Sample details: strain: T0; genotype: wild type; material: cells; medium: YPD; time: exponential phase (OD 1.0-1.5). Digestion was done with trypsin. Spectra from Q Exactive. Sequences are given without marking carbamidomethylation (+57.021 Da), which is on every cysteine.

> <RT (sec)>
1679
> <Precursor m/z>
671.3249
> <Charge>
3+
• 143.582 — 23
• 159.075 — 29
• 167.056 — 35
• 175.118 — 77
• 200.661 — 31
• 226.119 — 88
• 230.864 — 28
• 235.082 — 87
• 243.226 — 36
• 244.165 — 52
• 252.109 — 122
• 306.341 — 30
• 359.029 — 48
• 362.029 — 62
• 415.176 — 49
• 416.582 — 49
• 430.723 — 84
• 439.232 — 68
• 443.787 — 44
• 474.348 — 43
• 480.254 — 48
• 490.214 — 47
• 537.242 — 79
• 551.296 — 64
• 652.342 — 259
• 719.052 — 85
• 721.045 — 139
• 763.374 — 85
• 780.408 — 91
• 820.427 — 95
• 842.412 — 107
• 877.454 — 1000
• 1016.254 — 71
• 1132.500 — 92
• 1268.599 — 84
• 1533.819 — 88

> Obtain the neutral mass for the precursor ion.
With 1.00728 as the proton mass, (m/z − 1.00728) × 3 = 2010.953 Da.

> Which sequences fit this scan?
NHYTGKYDGVPQTAAAYR, confident, 99%

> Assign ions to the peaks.
ion	m/z
y1	175.118
y4	480.254
y5	551.296
y6	652.342
y7	780.408
y8	877.454
y8²⁺	439.232
b2	252.109
b3	415.176
b8²⁺	490.214
y7-NH3	763.374
y8-NH3²⁺	430.723
b2-NH3	235.082
int(TG)	159.075
int(PQ)	226.119